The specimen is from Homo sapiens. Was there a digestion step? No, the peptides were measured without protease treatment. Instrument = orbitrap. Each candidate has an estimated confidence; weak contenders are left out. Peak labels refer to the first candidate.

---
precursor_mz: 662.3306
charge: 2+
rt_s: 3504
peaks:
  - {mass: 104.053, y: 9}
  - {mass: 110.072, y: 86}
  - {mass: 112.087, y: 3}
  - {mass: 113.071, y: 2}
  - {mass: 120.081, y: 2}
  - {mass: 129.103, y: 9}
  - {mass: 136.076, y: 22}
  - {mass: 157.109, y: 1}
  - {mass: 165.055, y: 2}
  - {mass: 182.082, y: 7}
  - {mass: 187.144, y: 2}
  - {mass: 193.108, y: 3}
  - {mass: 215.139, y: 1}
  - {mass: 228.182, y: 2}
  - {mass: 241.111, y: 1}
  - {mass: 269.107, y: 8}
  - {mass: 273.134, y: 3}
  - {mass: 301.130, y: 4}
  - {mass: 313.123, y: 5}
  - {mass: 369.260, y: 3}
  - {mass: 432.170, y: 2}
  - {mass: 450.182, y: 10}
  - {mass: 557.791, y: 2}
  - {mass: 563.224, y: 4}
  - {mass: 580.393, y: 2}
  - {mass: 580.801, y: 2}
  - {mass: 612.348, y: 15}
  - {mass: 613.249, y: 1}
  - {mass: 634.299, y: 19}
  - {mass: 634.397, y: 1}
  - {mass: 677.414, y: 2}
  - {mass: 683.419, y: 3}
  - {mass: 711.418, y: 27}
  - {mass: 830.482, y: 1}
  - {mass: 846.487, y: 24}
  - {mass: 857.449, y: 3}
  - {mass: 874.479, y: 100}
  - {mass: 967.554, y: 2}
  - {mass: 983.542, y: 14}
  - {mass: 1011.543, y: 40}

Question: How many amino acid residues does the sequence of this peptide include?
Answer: Its length is 10 residues.

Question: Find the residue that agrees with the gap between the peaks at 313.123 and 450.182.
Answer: The residue mass of histidine (H) is 137.059, which matches the gap of 137.059.

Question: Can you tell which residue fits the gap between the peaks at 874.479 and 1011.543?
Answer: The interval measures 137.064 and matches histidine (H), residue mass 137.059.

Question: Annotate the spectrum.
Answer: 182.082 (y1), 313.123 (y2), 450.182 (y3), 613.249 (y4), 369.260 (b3), 612.348 (b5), 711.418 (b6), 874.479 (b7), 1011.543 (b8), 432.170 (y3-H2O), 857.449 (b7-NH3), 683.419 (a6), 846.487 (a7), 983.542 (a8), 241.111 (internal-HM-CO), 269.107 (internal-HM), 273.134 (internal-YH-CO), 301.130 (internal-YH), 104.053 (M immonium), 110.072 (H immonium), 112.087 (R-NH3 immonium), 136.076 (Y immonium)

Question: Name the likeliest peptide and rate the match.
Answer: {"RLVNEVYHMY": 0.99}

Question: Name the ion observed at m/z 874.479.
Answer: The ion observed at m/z 874.479 is b7. It represents the first 7 residues (RLVNEVY), charge 1+.

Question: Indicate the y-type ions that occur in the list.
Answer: y1, y2, y3 and y4.

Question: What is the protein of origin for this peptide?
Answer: Mismatch repair endonuclease PMS2 (PMS2, P54278), residues 304 to 313.

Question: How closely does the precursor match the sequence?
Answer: A theoretical m/z of 662.3293 puts the error at +1.9 ppm.